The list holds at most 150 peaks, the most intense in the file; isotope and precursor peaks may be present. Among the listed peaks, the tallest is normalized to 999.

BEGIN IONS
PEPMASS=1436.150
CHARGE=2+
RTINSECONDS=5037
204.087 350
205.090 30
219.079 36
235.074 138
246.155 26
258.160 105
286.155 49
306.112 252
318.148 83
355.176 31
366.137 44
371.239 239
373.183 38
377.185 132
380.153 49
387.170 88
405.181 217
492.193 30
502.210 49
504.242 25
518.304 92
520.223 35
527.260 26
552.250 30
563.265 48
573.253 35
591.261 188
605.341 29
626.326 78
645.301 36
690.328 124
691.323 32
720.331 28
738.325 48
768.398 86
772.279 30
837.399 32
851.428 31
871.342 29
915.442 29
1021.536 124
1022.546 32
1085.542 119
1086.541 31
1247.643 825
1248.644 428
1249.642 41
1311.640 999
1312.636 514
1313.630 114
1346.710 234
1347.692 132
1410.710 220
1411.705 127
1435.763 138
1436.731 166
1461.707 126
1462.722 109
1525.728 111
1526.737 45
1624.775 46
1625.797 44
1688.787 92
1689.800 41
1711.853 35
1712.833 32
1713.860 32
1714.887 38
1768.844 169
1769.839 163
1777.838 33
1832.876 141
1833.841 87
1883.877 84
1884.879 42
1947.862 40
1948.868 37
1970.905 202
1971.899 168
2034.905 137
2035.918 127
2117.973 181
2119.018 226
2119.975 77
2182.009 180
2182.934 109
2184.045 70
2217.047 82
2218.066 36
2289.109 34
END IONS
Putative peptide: WVSM(+15.99)AVFSDGSYDVPEGLM(+15.99)YSFPVR 0.99
PTMs: oxidation on M4 and oxidation on M19; Elemental formula: C131H187N29O40S2; Monoisotopic mass: 2870.2932 Da; Intensity explained: 72%; Bond coverage: 18 of 24; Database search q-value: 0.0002; Precursor neutral mass: 2870.285 Da; Order taken from the database: W1-V2, G10-S11, P15-E16, G17-L18, P23-R25
Peak annotations: 1311.640 (y11), 1247.643 (y11-CH4SO), 1312.636 (y11 13C), 1248.644 (y11-CH4SO 13C), 306.112 (int. SM(+15.99)A), 371.239 (y3), 1346.710 (y12-CH4SO), 1410.710 (y12), 405.181 (int. VSM(+15.99)A), 1970.905 (y18-CH4SO), 591.261 (b5), 2117.973 (y19-CH4SO), 2182.009 (y19), 1768.844 (y16-CH4SO), 1971.899 (y18-CH4SO 13C), 1769.839 (y16-CH4SO 13C), 1832.876 (y16), 2034.905 (y18), 2035.918 (y18 13C), 1411.705 (y12 13C), 690.328 (b6), 1085.542 (y9), 1313.630 (y11 13C2), 1525.728 (y13), 258.160 (a2), 518.304 (y4), 1688.787 (y14), 768.398 (y6), 1883.877 (y17-CH4SO), 318.148 (int. M(+15.99)AV), 2217.047 (y20-CH4SO), 626.326 (b6-CH4SO), 286.155 (b2), 502.210 (b4-H2O), 563.265 (a5), 1526.737 (y13 13C), 1884.879 (y17-CH4SO 13C), 1689.800 (y14 13C), 1249.642 (y11-CH4SO 13C2), 1947.862 (y17), 373.183 (b3), 1948.868 (y17 13C), 2218.066 (y20-CH4SO 13C), 520.223 (b4), 573.253 (b5-H2O), 837.399 (b7), 1086.541 (y9 13C), 355.176 (b3-H2O), 915.442 (y7), 605.341 (y5), 527.260 (b5-CH4SO)

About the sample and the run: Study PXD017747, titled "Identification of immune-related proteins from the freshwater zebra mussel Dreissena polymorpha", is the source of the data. The origin of the sample is Dreissena polymorpha. Digestion protease: trypsin. Spectra from Q Exactive HF.